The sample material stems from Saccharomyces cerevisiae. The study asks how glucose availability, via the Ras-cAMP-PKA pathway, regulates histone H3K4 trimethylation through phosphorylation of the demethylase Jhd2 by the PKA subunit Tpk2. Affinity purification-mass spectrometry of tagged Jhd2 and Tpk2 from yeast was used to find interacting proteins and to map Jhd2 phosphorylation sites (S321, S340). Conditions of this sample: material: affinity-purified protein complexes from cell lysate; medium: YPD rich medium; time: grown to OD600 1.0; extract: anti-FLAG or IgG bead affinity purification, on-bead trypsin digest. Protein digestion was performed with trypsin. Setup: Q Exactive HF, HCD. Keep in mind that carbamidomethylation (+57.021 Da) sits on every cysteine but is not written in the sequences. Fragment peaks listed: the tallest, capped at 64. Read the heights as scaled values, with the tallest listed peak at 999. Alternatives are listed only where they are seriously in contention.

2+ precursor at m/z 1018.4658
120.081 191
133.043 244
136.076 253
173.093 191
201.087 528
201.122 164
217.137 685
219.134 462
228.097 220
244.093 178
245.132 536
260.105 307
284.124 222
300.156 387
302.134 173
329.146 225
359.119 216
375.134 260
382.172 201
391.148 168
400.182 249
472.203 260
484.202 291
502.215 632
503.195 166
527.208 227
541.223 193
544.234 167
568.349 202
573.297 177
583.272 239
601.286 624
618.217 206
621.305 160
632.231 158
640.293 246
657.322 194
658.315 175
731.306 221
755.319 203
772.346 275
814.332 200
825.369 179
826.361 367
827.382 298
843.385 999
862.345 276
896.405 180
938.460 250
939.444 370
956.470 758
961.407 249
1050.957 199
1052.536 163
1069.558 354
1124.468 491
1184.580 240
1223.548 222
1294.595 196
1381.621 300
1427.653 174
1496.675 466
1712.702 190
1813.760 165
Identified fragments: y_2 (219.134), b_2 (201.087), b_3 (300.156), b_5 (502.215), b_6 (601.286), b_8 (772.346), b_9 (843.385), b_10 (956.470), b_11 (1069.558), b_12 (1184.580), b_15 (1427.653), y_2-H2O (201.122), b_5-H2O (484.202), b_6-H2O (583.272), b_7-H2O (640.293), b_8-NH3 (755.319), b_9-H2O (825.369), b_9-NH3 (826.361), b_10-H2O (938.460), b_10-NH3 (939.444), b_11-NH3 (1052.536), a_2 (173.093), ML-CO internal (217.137), DGA internal (244.093), ML internal (245.132), CV internal (260.105), VSD-H2O internal (284.124), VSD internal (302.134), DGAD internal (359.119), DCV internal (375.134), CVM internal (391.148), immonium C(cam) (133.043)
Putative peptide: AEVSDVGNAILDGADCVMLS (very strong, 99%)
Modifications: only the fixed ones
Calculated monoisotopic mass: 2034.9238 Da
Mass error: -3.3 ppm
Explained intensity: 60%
Bond coverage: 11 of 19
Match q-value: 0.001
From protein: Pyruvate kinase 1 (CDC19, P00549)
Neutral mass: 2034.917 Da
Termini: one end was not made by the enzyme
Order not fixed by the main ion series: A1-E2, S4-D5, G7-N8, G13-D15, C16-M18, L19-S20